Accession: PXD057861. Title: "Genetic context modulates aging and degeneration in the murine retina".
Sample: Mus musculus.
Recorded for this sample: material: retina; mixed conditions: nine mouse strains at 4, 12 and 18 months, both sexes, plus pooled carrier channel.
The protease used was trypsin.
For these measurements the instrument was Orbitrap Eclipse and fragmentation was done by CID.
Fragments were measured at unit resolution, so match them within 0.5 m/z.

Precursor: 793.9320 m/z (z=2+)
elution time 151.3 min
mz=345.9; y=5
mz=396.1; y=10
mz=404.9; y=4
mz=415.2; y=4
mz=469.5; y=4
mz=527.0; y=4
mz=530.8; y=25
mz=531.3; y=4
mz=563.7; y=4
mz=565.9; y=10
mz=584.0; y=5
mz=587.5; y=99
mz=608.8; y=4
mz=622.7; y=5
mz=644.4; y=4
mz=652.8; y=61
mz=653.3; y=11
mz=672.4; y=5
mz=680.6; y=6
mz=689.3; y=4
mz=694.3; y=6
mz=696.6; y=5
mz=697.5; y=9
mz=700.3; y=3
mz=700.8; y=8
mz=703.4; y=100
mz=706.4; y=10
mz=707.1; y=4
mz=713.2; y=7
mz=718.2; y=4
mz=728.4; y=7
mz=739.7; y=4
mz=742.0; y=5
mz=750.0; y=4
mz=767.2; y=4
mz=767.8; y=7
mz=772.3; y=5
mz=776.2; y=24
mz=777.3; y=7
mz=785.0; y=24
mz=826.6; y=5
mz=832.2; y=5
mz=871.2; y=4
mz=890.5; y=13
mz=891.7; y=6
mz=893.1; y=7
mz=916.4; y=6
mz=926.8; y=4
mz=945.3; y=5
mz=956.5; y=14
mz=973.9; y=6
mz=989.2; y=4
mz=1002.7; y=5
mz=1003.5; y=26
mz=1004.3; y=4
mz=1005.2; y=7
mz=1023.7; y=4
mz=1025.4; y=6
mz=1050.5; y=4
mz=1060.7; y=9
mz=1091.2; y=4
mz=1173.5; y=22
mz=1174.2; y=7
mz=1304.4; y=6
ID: [TMTpro]-WNTALIGLMTY
Probability correct: 0.99
Lower-ranked matches: none close
Mods: a TMTpro tag on the N-terminus; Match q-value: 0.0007; Protein match: Pre-mRNA-processing-splicing factor 8 (Prpf8, Q99PV0); Organism: Mus musculus; Measured neutral mass: 1585.849 Da; Cleavage: one end was not made by the enzyme; Residues whose order the peaks leave open: W1-T3, A4-L5, M9-Y11
Identified fragments: y3-H2O (396.1), b2-H2O (587.5), b3-NH3 (689.3), y6 (697.5), b3 (706.4), p-H2O++ (785.0), b5 (890.5), b5 iso1 (891.7), b6 (1003.5), b7 (1060.7), b8 (1173.5)